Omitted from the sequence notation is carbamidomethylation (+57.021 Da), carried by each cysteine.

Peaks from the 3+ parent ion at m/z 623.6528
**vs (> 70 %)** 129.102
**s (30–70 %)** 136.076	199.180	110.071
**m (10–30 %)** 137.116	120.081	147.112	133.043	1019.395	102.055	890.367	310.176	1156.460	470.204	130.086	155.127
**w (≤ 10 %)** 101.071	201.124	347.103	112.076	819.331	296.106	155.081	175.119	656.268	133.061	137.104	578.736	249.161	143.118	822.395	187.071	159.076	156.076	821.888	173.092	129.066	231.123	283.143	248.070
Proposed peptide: IIKVMKHEAYGECYK
Match confidence: 99%
Mods: only the fixed ones
Elemental formula: C84H133N21O23S2
Calculated mass: 1867.9325 Da
Mass error: +2.2 ppm
Matched intensity: 71%
Bond coverage: 8 of 14
Species: Homo sapiens
Measured neutral mass: 1867.937 Da
Ion assignments: y1 +K (147.112), y2 +Y (310.176), y3 +C (470.204), y5 +GE (656.268), y6 +Y (819.331), y7 +A (890.367), y9 +HE (1156.460), y9++ (578.736), y13++ (821.888), y1-H2O (129.102), y1-NH3 (130.086), a2 (199.180), int. GE-CO (159.076), int. GE (187.071), int. GEC (347.103), imm. E (102.055), imm. H (110.071), imm. C(cam) (133.043), imm. Y (136.076), y13++ M+1 (822.395)

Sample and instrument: Sample from Homo sapiens. The sample: material: breast tumour tissue (FFPE) spiked with super-SILAC mix. The enzyme used for digestion was trypsin. Note that fragmentation was by HCD.